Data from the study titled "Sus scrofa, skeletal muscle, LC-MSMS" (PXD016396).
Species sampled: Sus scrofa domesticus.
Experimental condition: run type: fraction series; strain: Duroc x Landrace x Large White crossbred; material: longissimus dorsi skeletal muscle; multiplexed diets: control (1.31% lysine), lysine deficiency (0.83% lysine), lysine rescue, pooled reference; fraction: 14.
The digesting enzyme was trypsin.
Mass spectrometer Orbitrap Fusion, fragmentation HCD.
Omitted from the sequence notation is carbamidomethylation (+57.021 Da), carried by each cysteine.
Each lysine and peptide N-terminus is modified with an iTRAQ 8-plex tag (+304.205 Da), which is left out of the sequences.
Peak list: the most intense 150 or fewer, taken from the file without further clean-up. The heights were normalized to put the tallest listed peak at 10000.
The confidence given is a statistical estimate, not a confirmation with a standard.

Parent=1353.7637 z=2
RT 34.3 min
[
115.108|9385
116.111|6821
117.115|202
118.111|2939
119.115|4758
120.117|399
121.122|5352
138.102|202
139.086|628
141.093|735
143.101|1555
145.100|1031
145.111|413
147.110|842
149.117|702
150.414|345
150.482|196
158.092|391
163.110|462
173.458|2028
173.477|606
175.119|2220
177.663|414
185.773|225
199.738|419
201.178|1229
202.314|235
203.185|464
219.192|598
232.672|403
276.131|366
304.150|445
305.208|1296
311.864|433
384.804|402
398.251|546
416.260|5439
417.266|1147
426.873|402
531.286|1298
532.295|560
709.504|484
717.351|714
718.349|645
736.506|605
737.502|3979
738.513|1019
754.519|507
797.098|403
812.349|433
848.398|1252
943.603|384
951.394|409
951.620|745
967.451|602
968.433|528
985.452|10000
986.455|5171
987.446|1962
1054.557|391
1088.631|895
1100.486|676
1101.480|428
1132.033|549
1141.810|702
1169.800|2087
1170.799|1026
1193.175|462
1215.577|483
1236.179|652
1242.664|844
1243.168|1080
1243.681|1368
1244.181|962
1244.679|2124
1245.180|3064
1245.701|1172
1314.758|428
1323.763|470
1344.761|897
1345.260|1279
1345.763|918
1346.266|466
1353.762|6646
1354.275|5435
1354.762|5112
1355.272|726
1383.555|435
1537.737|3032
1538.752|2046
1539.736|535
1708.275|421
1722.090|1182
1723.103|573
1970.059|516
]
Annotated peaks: 985.452 y8, 115.108 tag reporter, 116.111 tag reporter, 416.260 y3, 121.122 tag reporter, 986.455 y8 iso1, 119.115 tag reporter, 737.502 b1, 1537.737 y13, 118.111 tag reporter, 175.119 y1, 1169.800 b2, 1538.752 y13 iso1, 531.286 y4, 1345.260 prec-H2O++ iso1, 848.398 y7, 1722.090 b7, 417.266 y3 iso1, 1170.799 b2 iso1, 1345.763 prec-H2O++ iso2, 1344.761 prec-H2O++, 1088.631 b11++, 717.351 y6, 1141.810 a2, 1100.486 y9, 718.349 y6 iso1, 967.451 y8-H2O, 1723.103 b7 iso1, 398.251 y3-H2O, 968.433 y8-NH3, 1970.059 y14, 709.504 a1, 1346.266 prec-H2O++ iso3, 1101.480 y9 iso1, 120.117 tag reporter, 158.092 y1-NH3, 117.115 tag reporter
Possible peptides:
1. KKPLNIDHMGEDQLR (99%)
Modified residues: only the fixed ones
Calculated monoisotopic mass: 2705.5415 Da
Mass error: -10.6 ppm
Intensity explained: 58%
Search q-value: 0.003
Protein's organism: Sus scrofa
Observed mass: 2705.513 Da